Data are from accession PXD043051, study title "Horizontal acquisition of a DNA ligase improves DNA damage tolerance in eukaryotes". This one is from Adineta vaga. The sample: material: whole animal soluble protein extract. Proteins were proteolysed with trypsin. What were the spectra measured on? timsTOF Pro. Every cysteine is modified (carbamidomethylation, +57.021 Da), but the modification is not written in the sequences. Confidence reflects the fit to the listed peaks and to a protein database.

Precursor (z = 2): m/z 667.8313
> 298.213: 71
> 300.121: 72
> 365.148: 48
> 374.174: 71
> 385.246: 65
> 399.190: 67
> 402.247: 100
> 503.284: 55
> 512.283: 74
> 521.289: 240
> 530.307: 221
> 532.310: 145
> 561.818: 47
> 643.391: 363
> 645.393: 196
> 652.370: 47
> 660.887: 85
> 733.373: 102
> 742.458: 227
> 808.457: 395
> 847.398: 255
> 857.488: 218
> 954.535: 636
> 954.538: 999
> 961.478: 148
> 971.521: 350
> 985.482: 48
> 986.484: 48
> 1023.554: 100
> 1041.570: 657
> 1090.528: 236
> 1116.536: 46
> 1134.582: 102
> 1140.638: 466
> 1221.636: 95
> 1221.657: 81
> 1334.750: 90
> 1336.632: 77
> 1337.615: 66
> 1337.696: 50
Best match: LMEIDTELNEK (90%)
Modifications: none
Monoisotopic mass: 1333.6435 Da
Precursor mass error: +3.4 ppm
Explained intensity: 8%
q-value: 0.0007
Observed mass: 1333.648 Da
Peaks accounted for:
374.174 → b3
503.284 → y4
733.373 → y6
961.478 → y8
1090.528 → y9